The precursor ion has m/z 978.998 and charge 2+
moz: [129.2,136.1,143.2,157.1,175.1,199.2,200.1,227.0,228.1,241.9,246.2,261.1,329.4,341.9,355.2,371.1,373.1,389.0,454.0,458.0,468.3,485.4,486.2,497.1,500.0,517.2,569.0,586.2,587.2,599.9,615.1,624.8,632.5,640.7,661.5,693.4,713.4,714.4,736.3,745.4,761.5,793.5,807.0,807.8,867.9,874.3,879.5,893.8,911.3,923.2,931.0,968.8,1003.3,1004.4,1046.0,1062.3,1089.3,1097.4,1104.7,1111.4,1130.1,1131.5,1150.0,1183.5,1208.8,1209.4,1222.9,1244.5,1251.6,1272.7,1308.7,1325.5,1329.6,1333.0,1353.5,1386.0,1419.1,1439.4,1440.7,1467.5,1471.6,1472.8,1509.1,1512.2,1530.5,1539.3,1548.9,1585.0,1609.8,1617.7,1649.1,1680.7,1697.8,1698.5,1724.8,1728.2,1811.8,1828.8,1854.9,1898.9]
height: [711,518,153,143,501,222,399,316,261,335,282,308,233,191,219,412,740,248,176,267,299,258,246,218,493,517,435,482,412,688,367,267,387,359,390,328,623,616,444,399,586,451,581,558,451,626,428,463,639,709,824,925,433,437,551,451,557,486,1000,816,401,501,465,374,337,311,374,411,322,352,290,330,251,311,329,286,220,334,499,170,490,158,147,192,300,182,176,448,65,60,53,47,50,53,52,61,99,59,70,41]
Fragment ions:
373.1	b3
874.3	y7
713.4	b6
517.2	y4
1131.5	y9
1440.7	b12
1471.6	y12
1585.0	y13
736.3	y12++
1003.3	y8
371.1	y3-H2O
1244.5	y10
745.4	y6
1325.5	b11
227.0	b2-H2O
261.1	y2
1308.7	b11-NH3
458.0	a4
389.0	y3
355.2	b3-H2O
Candidate: DEQINLLKEELDQQNK
Estimated probability: 99%
Mods: none
Explained intensity: 23%
Cleavages seen: 11 of 15
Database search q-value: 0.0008
Order taken from the database: D1-Q3, N5-L6, N15-K16

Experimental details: Organism of origin: Homo sapiens. Conditions of this sample: strain: MDA-MB-231; material: cell lysate; treatment: plated on fibrillar type I collagen; time: 90 min on collagen; extract: anti-GFP immunoprecipitation (GFP-Trap), on-bead digest. Proteins were digested with trypsin. Spectra were acquired by HCD fragmentation; the instrument was Orbitrap Fusion. Fragment m/z values are accurate only to about 0.5.